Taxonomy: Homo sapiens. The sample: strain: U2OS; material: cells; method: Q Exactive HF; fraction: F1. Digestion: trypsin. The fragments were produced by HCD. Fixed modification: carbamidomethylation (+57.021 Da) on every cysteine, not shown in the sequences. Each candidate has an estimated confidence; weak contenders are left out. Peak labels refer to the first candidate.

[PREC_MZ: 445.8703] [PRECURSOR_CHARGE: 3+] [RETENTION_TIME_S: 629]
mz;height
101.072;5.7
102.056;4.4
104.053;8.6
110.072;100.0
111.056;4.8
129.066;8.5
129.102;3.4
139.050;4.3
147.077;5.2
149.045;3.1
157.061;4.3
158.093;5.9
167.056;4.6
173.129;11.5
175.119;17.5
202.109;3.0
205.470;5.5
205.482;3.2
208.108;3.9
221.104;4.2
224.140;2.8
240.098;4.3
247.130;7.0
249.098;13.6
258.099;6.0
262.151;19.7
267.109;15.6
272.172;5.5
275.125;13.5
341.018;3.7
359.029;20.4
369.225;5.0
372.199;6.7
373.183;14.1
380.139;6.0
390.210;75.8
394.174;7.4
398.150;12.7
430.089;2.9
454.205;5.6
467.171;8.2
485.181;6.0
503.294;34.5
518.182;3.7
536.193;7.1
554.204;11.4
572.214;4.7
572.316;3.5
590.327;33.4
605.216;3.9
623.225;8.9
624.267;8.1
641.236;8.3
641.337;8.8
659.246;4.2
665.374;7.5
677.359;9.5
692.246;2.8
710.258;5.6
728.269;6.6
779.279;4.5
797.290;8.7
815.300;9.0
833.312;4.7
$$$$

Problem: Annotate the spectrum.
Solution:
| m/z | ion |
|---|---|
| 101.072 | Q immonium |
| 102.056 | a1 |
| 104.053 | M immonium |
| 110.072 | H immonium |
| 158.093 | y1-NH3 |
| 175.119 | y1 |
| 249.098 | b2-H2O |
| 262.151 | y2 |
| 267.109 | b2 |
| 372.199 | y3-H2O |
| 373.183 | y3-NH3 |
| 380.139 | b3-H2O |
| 390.210 | y3 |
| 398.150 | b3 |
| 467.171 | b4-H2O |
| 485.181 | b4 |
| 503.294 | y4 |
| 554.204 | b5-H2O |
| 572.214 | b5 |
| 572.316 | y5-H2O |
| 590.327 | y5 |
| 641.236 | b6-H2O |
| 659.246 | b6 |
| 677.359 | y6 |
| 728.269 | b7-H2O |
| 815.300 | b8-H2O |
| 833.312 | b8 |

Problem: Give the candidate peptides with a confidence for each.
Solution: EHMSSSSSLQSR 99%

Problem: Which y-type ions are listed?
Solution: y1, y2, y3, y4, y5 and y6.